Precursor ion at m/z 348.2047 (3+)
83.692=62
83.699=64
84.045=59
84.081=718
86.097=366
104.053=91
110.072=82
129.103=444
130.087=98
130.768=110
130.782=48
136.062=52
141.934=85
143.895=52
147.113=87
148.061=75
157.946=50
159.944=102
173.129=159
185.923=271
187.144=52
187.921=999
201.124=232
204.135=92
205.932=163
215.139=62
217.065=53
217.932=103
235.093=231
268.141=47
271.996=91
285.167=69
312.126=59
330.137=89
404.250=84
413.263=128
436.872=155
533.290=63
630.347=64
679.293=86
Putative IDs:
* RQKPESLGK - 99%
Modified residues: none; Molecular formula: C44H79N15O14; Backbone bonds with an ion: 6 of 8; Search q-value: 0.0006; Protein match: HEAT repeat-containing protein 1 (HEATR1, Q9H583); Neutral mass: 1041.592 Da
Identified fragments:
83.692=62 ?
83.699=64 ?
84.045=59 Imm-E-H2O
84.081=718 Imm-K-NH3
86.097=366 Imm-L/I
104.053=91 ?
110.072=82 ?
129.103=444 y1-H2O
130.087=98 y1-NH3
130.768=110 ?
130.782=48 ?
136.062=52 ?
141.934=85 ?
143.895=52 ?
147.113=87 y1
148.061=75 ?
157.946=50 ?
159.944=102 ?
173.129=159 ?
185.923=271 ?
187.144=52 ?
187.921=999 ?
201.124=232 ?
204.135=92 y2
205.932=163 ?
215.139=62 ?
217.065=53 ?
217.932=103 ?
235.093=231 ?
268.141=47 b2-NH3
271.996=91 ?
285.167=69 b2
312.126=59 ?
330.137=89 ?
404.250=84 y4
413.263=128 b3
436.872=155 ?
533.290=63 y5
630.347=64 y6
679.293=86 ?

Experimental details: The sample was taken from Homo sapiens. Enzyme: none (no digestion step). MS/MS acquired on Q Exactive HF.